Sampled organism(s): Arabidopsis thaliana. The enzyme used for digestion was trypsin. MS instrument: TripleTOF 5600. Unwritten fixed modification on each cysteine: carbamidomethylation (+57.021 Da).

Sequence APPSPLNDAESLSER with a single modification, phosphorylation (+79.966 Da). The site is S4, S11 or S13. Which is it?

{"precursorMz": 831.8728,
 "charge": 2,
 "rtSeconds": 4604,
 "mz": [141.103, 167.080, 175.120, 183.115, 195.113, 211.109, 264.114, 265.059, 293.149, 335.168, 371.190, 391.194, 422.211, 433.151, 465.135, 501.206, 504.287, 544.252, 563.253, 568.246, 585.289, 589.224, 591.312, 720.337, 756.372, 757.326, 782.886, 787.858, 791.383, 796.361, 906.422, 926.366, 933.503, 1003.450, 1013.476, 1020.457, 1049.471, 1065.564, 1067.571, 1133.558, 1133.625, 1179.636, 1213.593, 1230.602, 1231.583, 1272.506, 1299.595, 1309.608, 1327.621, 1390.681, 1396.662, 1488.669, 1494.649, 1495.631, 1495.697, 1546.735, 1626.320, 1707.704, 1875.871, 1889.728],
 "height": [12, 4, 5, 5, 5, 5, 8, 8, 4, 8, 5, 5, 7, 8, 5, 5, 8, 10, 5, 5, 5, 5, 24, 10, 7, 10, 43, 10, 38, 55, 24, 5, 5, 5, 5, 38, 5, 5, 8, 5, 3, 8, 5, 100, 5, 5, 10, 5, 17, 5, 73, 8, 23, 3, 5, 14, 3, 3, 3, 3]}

The site is S4: APPS[Phospho]PLNDAESLSER. A fit to y7 at 791.383, y9 at 1020.457 and y11 at 1230.602 is obtained with S4 and not with S11. A modification at S4 accounts for y7 at 791.383, y9 at 1020.457 and y11 at 1230.602, whereas one at S13 does not.

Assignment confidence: 99%
Ion assignments: 175.120 y1 | 391.194 y3 | 504.287 y4 | 591.312 y5 | 791.383 y7 | 906.422 y8 | 1020.457 y9 | 1133.558 y10 | 1230.602 y11 | 1494.649 y13 | 796.361 y14++ | 433.151 b4 | 757.326 b7 | 1003.450 y9-NH3 | 1213.593 y11-NH3 | 1299.595 y12-H3PO4 | 1396.662 y13-H3PO4 | 787.858 y14-NH3++ | 335.168 b4-H3PO4 | 926.366 b9-NH3 | 1390.681 b14-H3PO4 | 141.103 a2 | 782.886 parent-H3PO4++ | 195.113 internal-PP | 265.059 internal-PS[Phospho]